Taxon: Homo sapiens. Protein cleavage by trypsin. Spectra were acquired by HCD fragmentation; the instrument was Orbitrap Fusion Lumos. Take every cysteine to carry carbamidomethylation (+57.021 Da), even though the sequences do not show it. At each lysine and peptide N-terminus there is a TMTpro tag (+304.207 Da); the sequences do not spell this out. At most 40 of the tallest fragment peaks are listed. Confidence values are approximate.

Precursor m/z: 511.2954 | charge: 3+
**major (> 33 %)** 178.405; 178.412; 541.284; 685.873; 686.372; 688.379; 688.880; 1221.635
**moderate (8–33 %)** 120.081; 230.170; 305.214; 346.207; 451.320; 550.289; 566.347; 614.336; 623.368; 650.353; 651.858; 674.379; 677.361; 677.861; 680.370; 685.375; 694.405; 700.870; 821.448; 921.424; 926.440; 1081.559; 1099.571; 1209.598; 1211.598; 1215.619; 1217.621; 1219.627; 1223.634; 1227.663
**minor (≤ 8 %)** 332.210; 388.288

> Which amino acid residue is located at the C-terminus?
Lysine (K).

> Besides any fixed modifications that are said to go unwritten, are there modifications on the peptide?
No.

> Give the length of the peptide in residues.
8 amino acid residues.

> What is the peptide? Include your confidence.
RTEFAGDK [confident, 99%]

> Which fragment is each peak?
ion	m/z
imm F	120.081
intact tag	305.214
b3++	346.207
y1	451.320
b7++	541.284
y2	566.347
y3	623.368
b3-NH3	674.379
y4	694.405
b4-NH3	821.448
b7	1081.559

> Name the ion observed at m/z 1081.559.
m/z 1081.559 is b7: the first 7 residues (RTEFAGD), charge 1+.

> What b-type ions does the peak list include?
b3 and b7.

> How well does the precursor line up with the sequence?
Theoretical m/z = 511.2957, thus error = -0.5 ppm.

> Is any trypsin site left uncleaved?
1: after R1.